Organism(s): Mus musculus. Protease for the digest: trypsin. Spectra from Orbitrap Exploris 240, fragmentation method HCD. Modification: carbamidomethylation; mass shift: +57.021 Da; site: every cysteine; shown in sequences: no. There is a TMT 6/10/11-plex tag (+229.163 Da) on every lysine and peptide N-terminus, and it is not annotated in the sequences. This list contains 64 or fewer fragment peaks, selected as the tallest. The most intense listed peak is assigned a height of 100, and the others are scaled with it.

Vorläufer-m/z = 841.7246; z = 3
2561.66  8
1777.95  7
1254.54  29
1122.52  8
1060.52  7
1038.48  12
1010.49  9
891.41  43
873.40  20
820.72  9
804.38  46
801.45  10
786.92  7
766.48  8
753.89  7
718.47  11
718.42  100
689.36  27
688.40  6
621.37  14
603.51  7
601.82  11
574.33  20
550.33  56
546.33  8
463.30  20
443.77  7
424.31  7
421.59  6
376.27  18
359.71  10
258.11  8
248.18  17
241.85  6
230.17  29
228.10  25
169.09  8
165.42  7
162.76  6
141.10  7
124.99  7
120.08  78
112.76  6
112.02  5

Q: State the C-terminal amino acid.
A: That is lysine (K).

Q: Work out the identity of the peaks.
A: 376.27 (y1 +K), 463.30 (y2 +S), 550.33 (y3 +S), 621.37 (y4 +A), 718.42 (y5 +P), 359.71 (y5++), 574.33 (b4), 689.36 (b5 +D), 804.38 (b6 +D), 891.41 (b7 +S), 1038.48 (b8 +F), 1254.54 (b10 +TD), 801.45 (y6-CH4SO), 873.40 (b7-H2O), 546.33 (a4), 1010.49 (a8), 141.10 (int PA-CO), 169.09 (int PA), 258.11 (int QE), 120.08 (imm. F), 230.17 (tag ion)

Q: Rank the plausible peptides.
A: SGSIDDSFTDFQEM[+15.9949]PASSK, probability 99%

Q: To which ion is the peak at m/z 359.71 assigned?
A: The identity of the m/z 359.71 peak is y5++: the last 5 residues (PASSK), charge 2+.

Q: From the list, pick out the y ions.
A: y1, y2, y3, y4 and y5.

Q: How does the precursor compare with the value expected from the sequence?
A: -14.6 ppm, based on a calculated m/z of 841.7369.

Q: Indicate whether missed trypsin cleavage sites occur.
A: Missed sites: 0.